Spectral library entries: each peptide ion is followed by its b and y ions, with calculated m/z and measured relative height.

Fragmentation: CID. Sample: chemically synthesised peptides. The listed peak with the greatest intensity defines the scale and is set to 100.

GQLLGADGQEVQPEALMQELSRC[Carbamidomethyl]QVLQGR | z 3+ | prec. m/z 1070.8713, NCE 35
412.255;3 [b4]
540.314;3 [b6]
552.291;1 [y9^2]
655.341;3 [b7]
673.354;1 [y11^2]
712.362;1 [b8]
737.383;2 [y12^2]
802.903;3 [y13^2]
840.421;3 [b9]
859.445;3 [y14^2]
860.441;2 [y7]
894.964;7 [y15^2]
959.485;3 [y16^2]
969.464;5 [b10]
1008.012;51 [y17^2]
1016.542;2 [y8]
1121.575;33 [y19^2]
1186.096;35 [y20^2]
1196.591;7 [b12]
1250.126;12 [y21^2]
1256.102;2 [b23^2]
1278.636;57 [y22^2]
1336.150;56 [y23^2]
1369.665;1 [b25^2]
1371.669;23 [y24^2]
1400.179;100 [y25^2]
1456.721;20 [y26^2]
1513.263;6 [y27^2]

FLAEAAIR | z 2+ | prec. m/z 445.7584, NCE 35
175.119;2 [y1]
261.160;36 [b2]
288.203;3 [y2]
315.682;2 [y6^2]
332.197;8 [b3]
359.240;6 [y3]
372.224;10 [y7^2]
430.277;12 [y4]
461.239;4 [b4]
532.277;3 [b5]
559.320;16 [y5]
603.314;2 [b6]
630.357;100 [y6]
716.398;2 [b7]
743.441;6 [y7]

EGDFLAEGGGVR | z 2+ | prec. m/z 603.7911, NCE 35
175.119;2 [y1]
274.187;2 [y2]
302.098;4 [b3]
331.209;5 [y3]
388.230;9 [y4]
445.252;59 [y5]
449.167;4 [b4]
453.246;2 [y9^2]
562.251;24 [b5]
574.294;54 [y6]
633.288;11 [b6]
645.331;100 [y7]
758.416;25 [y8]
762.330;9 [b7]
819.352;2 [b8]
905.484;8 [y9]
1032.463;3 [b11]

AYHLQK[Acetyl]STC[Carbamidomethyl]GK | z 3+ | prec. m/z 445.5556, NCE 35
147.113;1 [y1]
204.134;3 [y2]
233.110;3 [y4^2]
235.108;3 [b2]
276.626;8 [y5^2]
307.158;10 [b5^2]
361.679;30 [y6^2]
364.165;10 [y3]
372.167;7 [b3]
392.211;100 [b6^2]
425.708;9 [y7^2]
435.727;26 [b7^2]
465.213;43 [y4]
482.250;4 [y8^2]
485.251;7 [b4]
486.251;6 [b8^2]
550.779;18 [y9^2]
552.245;99 [y5]
566.266;2 [b9^2]
594.777;6 [b10^2]
613.309;18 [b5]
632.311;15 [y10^2]
722.350;19 [y6]
783.415;7 [b6]

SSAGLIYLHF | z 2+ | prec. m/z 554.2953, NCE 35
166.086;3 [y1]
175.071;3 [b2]
246.108;1 [b3]
303.130;17 [b4]
416.214;49 [b5]
467.263;14 [y8^2]
471.756;26 [b9^2]
529.298;37 [b6]
579.293;83 [y4]
692.361;100 [b7]
805.461;16 [y6]
862.482;23 [y7]
933.519;17 [y8]
942.504;14 [b9]